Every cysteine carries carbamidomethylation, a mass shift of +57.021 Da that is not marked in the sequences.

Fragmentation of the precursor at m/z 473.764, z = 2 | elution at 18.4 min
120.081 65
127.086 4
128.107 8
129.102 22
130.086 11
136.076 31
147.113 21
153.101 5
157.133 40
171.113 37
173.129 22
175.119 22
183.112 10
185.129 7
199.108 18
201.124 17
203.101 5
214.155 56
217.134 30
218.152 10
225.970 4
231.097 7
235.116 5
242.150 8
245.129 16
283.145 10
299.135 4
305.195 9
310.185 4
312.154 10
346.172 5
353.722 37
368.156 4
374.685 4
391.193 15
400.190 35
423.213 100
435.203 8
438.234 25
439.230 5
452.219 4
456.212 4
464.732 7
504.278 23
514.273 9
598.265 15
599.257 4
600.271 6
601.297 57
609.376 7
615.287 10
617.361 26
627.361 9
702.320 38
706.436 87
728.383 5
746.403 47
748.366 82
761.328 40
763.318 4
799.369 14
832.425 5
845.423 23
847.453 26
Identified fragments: 746.403: y6, 617.361: y5, 847.453: y7, 504.278: y4, 173.129: a2, 175.119: y1, 201.124: b2, 391.193: y3, 312.154: b3-H2O, 183.112: b2-H2O
First choice: VTELLTDR - very strong
Modifications: none
Formula: C40H71N11O15
Theoretical neutral mass: 945.5131 Da
Explained intensity: 17%
Backbone bonds with an ion: 6 of 7
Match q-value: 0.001
Residues whose order the peaks leave open: T6-D7

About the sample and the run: This one is from Scophthalmus maximus. Sample conditions: material: liver lipid droplets; time: 48 hours post-injection; treatment: PBS injection (control). The sample was digested using trypsin. MS/MS on Q Exactive HF, fragmentation by HCD.